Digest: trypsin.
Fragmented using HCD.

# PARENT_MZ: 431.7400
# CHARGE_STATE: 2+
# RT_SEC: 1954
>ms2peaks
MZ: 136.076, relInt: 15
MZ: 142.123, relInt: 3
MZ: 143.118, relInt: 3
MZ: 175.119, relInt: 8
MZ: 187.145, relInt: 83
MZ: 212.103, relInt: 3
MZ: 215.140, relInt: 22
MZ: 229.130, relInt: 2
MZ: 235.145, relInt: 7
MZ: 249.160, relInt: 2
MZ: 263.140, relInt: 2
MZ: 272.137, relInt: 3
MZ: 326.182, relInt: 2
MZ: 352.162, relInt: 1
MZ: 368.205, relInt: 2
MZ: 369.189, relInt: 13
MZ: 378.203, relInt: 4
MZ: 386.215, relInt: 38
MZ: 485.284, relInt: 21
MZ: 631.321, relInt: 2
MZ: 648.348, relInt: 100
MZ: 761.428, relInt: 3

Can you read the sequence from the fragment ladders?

The precursor sits at m/z 431.7400 with charge 2+, so the neutral mass is 861.465 Da.

y ions read from the C-terminal end; the starting point is water plus a proton (19.018):
y1 175.119: +156.101 = R
y3 386.215: +211.096 = a gap that may be N + P (this step gives no order)
y4 485.284: +99.069 = V
y5 648.348: +163.064 = Y
y6 761.428: +113.080 = L/I
Step from the final y ion to the whole peptide (MH+): 101.04 = T

We read the b series from the N-terminus, starting from a proton (1.007):
b2 215.140: +214.133 = a gap that may be L/I + T (this step gives no order)
b3 378.203: +163.063 = Y

These steps get as far as TLYV[211.096 Da]R, leaving the gaps open. L stands for leucine or isoleucine, which have the same mass.

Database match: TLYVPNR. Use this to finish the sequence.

211.096 = PN (calculated 211.096)
Peptide mass: 861.471 Da (calculated).

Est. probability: 90%
Fragment matches: immonium Y 136.076, y1 175.119, a2 187.145, internal PN 212.103, b2 215.140, internal YV-28 235.145, internal YV 263.140, y2-17 272.137, y3-18 368.205, y3-17 369.189, b3 378.203, y3 386.215, y4 485.284, y5-17 631.321, y5 648.348, y6 761.428